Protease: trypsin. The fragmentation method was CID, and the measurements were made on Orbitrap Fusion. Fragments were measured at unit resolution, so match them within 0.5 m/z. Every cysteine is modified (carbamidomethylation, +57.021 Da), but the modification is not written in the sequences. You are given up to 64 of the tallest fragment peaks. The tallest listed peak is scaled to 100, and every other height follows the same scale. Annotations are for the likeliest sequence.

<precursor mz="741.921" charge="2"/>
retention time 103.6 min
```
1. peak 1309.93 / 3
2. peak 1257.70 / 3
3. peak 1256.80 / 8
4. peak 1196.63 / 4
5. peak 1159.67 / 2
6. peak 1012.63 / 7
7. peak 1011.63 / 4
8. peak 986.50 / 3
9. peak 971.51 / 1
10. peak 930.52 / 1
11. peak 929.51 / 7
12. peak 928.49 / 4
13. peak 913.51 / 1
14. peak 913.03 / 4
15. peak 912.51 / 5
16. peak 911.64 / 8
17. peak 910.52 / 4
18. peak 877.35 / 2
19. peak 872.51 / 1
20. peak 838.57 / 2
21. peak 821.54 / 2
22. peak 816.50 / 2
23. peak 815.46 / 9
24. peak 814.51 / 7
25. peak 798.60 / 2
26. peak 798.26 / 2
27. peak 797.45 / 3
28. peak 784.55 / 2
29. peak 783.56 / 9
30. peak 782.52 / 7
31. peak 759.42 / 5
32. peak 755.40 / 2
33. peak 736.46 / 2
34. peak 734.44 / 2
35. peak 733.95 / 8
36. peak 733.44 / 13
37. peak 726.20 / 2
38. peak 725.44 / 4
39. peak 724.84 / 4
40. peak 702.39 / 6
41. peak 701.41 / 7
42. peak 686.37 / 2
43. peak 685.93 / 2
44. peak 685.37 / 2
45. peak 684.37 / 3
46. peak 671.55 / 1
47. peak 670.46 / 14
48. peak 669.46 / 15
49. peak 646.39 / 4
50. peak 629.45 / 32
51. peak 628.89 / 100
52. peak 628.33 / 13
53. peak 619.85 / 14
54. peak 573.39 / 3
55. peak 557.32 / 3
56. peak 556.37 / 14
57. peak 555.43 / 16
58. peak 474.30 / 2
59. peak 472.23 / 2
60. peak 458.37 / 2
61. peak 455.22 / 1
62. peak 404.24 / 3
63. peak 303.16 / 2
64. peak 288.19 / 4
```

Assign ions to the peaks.
288.19	y2
458.37	y4
555.43	y5
669.46	y6
782.52	y7
1011.63	y9
628.33	y11++
573.39	b5
701.41	b6
814.51	b7
928.49	b8
684.37	b6-NH3
797.45	b7-NH3
911.64	b8-NH3
619.85	y11-H2O++ or y11-NH3++
798.26	b7-NH3 isotope
912.51	b8-NH3 isotope

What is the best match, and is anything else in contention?
LNPFTQINPGILR, high

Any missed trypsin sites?
No missed cleavages.

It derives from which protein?
MABP domain-containing protein (AB1Y20_007908, A0AB34IS77), residues 205 to 217.

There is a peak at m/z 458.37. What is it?
Identity of m/z 458.37: y4 - the last 4 residues (GILR), charge 1+.